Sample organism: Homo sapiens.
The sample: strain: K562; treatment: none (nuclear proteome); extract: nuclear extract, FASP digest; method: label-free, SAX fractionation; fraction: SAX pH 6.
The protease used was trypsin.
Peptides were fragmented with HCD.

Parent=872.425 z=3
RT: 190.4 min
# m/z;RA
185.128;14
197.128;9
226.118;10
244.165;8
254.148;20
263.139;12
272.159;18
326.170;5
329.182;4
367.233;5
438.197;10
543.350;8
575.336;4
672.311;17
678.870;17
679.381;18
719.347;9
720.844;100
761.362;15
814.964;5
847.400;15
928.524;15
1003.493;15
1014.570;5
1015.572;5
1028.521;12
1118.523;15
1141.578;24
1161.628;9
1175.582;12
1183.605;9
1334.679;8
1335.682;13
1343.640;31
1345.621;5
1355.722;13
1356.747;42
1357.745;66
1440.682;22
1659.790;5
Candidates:
#1 LMGPQAYPVAFPPQDGVQQWTER (fairly high)
Mods: none | Theoretical neutral mass: 2614.2638 Da | From protein: Midasin (MDN1, Q9NU22)
Ion assignments:
mz,ion
197.13,internal PV
226.12,internal PQ
438.20,internal PPQD
672.31,y11++
719.35,y5
720.84,y12++
761.36,b7
847.40,y6
1003.49,y8
1028.52,b10
1118.52,y9
1175.58,b11
1343.64,y11
1440.68,y12